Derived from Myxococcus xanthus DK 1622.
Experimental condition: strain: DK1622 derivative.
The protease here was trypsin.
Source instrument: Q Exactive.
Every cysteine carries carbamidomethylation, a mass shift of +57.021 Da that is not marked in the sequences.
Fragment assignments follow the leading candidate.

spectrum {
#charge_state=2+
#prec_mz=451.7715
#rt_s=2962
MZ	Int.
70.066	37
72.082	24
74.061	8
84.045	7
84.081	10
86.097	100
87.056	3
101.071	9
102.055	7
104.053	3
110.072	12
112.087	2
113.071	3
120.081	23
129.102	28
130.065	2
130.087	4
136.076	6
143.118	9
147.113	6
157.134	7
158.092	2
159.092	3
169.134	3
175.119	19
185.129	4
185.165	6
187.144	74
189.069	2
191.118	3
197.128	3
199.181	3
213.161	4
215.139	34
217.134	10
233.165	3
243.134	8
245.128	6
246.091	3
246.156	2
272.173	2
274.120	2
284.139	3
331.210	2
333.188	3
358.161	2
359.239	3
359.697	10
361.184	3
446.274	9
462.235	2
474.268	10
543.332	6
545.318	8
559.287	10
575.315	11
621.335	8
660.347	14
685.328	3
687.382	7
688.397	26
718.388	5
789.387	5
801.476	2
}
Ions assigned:
ion	m/z
y1 +R	175.119
y3 +AS	333.188
y4 +L	446.274
y5 +E	575.315
y6 +L	688.397
y7 +L	801.476
b2 +TL	215.139
y1-NH3	158.092
b2-H2O	197.128
a1	74.061
a2	187.144
int LA-CO	157.134
int LA	185.129
int LE	243.134
Imm-E-H2O	84.045
Imm-L/I	86.097
Imm-E	102.055
Imm-R-NH3	112.087
Putative peptide: TLLELASR
Match probability: 90%
Competing matches: n/a
Modified residues: none; Elemental formula: C39H71N11O13; Calculated monoisotopic mass: 901.5233 Da; From protein: non-specific serine/threonine protein kinase (MXAN_3099, Q1D7S1); Residues the ladder does not order: A6-S7